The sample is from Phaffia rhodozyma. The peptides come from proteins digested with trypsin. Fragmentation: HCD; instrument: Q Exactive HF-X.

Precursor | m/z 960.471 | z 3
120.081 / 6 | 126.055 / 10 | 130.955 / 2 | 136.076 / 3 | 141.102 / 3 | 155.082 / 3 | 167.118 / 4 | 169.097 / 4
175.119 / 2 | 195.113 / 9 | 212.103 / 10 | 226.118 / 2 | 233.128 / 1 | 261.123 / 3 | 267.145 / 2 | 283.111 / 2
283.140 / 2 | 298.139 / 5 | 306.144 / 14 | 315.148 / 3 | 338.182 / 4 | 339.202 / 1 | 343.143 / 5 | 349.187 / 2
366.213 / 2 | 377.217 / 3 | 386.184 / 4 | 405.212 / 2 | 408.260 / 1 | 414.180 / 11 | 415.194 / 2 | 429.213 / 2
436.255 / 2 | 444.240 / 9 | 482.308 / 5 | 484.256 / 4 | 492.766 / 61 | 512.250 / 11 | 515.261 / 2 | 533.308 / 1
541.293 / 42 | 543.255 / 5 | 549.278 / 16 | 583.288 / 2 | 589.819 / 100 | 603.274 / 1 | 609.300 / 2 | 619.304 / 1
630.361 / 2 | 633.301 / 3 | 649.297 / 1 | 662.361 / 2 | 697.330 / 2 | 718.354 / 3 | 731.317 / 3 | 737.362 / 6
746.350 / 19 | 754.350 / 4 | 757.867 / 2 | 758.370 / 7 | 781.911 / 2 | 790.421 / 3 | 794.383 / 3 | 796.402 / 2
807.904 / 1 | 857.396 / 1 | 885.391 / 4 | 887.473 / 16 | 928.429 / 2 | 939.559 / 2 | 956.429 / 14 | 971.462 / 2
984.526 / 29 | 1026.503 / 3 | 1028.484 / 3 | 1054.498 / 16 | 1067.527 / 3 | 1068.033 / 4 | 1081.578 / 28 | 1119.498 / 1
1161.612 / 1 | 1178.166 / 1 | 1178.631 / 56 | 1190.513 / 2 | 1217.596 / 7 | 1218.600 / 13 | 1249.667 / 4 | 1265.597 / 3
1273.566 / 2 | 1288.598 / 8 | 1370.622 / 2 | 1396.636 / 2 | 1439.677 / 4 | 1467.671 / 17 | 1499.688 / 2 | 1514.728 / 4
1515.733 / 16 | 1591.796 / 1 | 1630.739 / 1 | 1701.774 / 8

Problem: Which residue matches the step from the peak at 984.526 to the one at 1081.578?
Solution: The gap comes to 97.052. The residue that fits is proline (P), residue mass 97.053.

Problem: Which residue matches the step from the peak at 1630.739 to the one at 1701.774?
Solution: For a gap of 71.035, the match is alanine (A), with residue mass 71.037.

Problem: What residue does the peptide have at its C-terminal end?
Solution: Arginine, i.e. R.

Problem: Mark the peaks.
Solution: 175.119 [y1 +R], 338.182 [y2 +Y], 549.278 [y5 +PGG], 662.361 [y6 +I], 790.421 [y8 +GA], 887.473 [y9 +P], 444.240 [y9(2+)], 984.526 [y10 +P], 492.766 [y10(2+)], 1081.578 [y11 +P], 541.293 [y11(2+)], 1178.631 [y12 +P], 589.819 [y12(2+)], 1249.667 [y13 +A], 1591.796 [y17], 796.402 [y17(2+)], 1067.527 [y22(2+)], 429.213 [b4], 583.288 [b6 +PG], 746.350 [b7 +Y], 971.462 [b9 +PQ], 1028.484 [b10 +G], 1288.598 [b12 +PY], 1499.688 [b15 +PGG], 1630.739 [b16 +M], 1701.774 [b17 +A], 484.256 [y10-17(2+)], 1161.612 [y12-17], 718.354 [a7], 141.102 [internal AP-28], 155.082 [internal PG], 167.118 [internal PP-28], 169.097 [internal AP], 195.113 [internal PP], 212.103 [internal PGG], 226.118 [internal PQ], 233.128 [internal YP-28], 261.123 [internal YP], 283.140 [internal PQG], 339.202 [internal PGAI], 343.143 [internal PGGM], 349.187 [internal PPPG], 414.180 [internal PGGMA], 415.194 [internal PPGY], 436.255 [internal PPGAI], 512.250 [internal PPPGY], 533.308 [internal PPPGAI], 543.255 [internal PGYPQ], 609.300 [internal PPPGYP], 136.076 [imm(Y)], 1068.033 [y22(2+)+i]

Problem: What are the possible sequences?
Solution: YAPPPGYPQGPYPGGMAPPPPGAIPGGYR - 0.99